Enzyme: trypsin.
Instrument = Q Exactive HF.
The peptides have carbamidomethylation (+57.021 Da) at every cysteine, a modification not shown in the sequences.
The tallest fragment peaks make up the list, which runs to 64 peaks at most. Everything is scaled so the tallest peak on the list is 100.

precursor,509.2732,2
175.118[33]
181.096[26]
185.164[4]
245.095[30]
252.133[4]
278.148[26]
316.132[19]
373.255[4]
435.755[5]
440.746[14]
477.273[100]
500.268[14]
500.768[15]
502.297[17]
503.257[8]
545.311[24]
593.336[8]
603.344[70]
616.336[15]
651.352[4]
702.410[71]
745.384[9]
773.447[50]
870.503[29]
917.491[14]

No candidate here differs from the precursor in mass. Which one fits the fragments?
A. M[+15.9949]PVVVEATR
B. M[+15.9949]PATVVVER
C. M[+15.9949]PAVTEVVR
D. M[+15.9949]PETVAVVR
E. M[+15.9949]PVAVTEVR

C. Matches (b and y ions) = 5 for A, 8 for B, 10 for C, 6 for D and 6 for E.

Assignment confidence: 99%
Identified fragments: 175.118 y1, 181.096 b2-64, 245.095 b2, 252.133 b3-64, 316.132 b3, 373.255 y3, 435.755 y8^2, 477.273 precursor-64^2, 500.268 precursor-18^2, 500.768 precursor-18^2 M+1, 502.297 y4, 603.344 y5, 702.410 y6, 773.447 y7, 870.503 y8